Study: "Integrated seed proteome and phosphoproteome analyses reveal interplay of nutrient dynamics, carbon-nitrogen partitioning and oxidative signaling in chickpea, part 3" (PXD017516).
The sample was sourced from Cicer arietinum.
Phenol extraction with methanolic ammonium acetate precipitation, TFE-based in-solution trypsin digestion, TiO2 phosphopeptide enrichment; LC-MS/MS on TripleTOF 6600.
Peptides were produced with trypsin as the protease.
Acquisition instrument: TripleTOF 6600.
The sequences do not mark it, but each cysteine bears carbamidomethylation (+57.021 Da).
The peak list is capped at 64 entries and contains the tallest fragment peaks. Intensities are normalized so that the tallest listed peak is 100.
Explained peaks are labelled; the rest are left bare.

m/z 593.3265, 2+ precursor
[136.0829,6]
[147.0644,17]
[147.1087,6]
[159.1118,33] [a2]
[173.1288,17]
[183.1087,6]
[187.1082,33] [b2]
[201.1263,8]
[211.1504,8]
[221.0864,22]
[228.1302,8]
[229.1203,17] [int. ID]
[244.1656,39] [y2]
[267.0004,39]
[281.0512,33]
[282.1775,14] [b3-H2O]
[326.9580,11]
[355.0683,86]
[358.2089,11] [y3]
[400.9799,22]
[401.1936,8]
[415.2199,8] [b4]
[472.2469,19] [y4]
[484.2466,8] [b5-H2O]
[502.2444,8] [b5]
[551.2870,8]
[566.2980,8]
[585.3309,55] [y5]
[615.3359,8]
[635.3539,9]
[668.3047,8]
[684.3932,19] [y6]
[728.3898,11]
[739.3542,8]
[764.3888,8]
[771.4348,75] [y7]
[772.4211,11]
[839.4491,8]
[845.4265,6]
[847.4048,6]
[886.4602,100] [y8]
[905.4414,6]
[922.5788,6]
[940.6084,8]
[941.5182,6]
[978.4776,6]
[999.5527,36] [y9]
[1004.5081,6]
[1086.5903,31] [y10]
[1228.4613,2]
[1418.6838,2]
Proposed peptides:
#1 VSIDSVLNNPK	0.99
PTMs: none | Calculated monoisotopic mass: 1184.6401 Da | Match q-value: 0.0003 | Protein match: Peptide-N(4)-(N-acetyl-beta- glucosaminyl)asparagine amidase isoform X1 (LOC101499244, A0A1S2XWE1) | Residues whose order the peaks leave open: P10-K11